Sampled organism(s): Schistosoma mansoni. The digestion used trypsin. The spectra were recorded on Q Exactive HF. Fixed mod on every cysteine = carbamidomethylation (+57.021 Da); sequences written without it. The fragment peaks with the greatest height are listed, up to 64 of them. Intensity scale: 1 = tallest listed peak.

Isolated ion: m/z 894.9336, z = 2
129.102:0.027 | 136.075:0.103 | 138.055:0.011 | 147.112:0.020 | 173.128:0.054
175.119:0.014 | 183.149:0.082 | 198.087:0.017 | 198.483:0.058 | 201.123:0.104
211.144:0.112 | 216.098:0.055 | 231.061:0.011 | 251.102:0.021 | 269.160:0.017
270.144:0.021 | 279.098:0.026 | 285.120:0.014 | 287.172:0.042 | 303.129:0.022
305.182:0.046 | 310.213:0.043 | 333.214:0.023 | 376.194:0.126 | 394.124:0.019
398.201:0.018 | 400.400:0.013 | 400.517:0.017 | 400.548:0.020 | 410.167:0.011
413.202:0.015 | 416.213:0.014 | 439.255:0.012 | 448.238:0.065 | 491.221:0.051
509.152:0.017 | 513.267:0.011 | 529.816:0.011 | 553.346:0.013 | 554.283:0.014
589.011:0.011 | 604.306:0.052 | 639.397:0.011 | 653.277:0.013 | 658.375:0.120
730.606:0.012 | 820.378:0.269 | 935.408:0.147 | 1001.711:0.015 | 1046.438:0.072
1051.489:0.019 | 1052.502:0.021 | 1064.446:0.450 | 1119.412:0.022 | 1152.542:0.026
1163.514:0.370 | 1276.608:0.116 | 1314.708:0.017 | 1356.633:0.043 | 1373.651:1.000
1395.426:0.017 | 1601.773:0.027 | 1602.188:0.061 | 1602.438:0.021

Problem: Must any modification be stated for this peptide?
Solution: Negative.

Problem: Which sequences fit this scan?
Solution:
  LSSQPLVEDSEIDNSR | 99%

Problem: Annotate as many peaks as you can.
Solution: 175.119 (y1) | 376.194 (y3) | 491.221 (y4) | 604.306 (y5) | 820.378 (y7) | 935.408 (y8) | 1064.446 (y9) | 1163.514 (y10) | 1276.608 (y11) | 1373.651 (y12) | 201.123 (b2) | 416.213 (b4) | 513.267 (b5) | 1046.438 (y9-18) | 1356.633 (y12-17) | 270.144 (b3-18) | 398.201 (b4-18) | 173.128 (a2) | 183.149 (internal PL-28) | 198.087 (internal SQ-18) | 211.144 (internal PL) | 216.098 (internal SQ) | 285.120 (internal SSQ-18) | 303.129 (internal SSQ) | 310.213 (internal PLV) | 439.255 (internal PLVE) | 554.283 (internal PLVED)

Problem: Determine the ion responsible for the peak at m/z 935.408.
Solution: Ion: y8. m/z: 935.408. Corresponds to the last 8 residues (DSEIDNSR), charge 1+.